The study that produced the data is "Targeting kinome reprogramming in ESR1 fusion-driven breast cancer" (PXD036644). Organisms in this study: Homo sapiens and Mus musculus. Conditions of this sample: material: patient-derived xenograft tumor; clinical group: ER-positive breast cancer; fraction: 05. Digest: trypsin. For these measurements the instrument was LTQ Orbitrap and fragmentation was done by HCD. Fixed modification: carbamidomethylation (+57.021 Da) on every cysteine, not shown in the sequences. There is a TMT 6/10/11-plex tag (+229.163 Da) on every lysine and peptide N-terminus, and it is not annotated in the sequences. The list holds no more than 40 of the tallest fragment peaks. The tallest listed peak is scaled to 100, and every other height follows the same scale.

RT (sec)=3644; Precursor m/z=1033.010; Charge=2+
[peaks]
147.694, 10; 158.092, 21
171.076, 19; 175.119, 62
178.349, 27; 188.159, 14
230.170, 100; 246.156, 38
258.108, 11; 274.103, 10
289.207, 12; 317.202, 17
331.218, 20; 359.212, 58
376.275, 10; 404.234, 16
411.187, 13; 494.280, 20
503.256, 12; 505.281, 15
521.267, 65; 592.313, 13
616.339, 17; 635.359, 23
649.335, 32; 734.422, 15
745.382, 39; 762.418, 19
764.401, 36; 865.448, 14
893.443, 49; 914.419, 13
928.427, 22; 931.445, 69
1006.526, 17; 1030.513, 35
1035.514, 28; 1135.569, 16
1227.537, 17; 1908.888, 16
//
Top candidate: SSTSGITGDIGDELQEAR
Confidence: 0.99
PTMs: only the fixed ones
Elemental formula: C81[13C]4H142N23[15N]O35
Cleavages seen: 12 of 17
Measured neutral mass: 2064.005 Da
Identified fragments: 175.119: y_1, 246.156: y_2, 503.256: y_4, 616.339: y_5, 745.382: y_6, 1030.513: y_9, 317.202: b_1, 404.234: b_2, 505.281: b_3, 592.313: b_4, 649.335: b_5, 762.418: b_6, 1035.514: b_9, 158.092: y_1-17, 289.207: a_1, 734.422: a_6, 274.103: int. TGD, 230.170: whole tag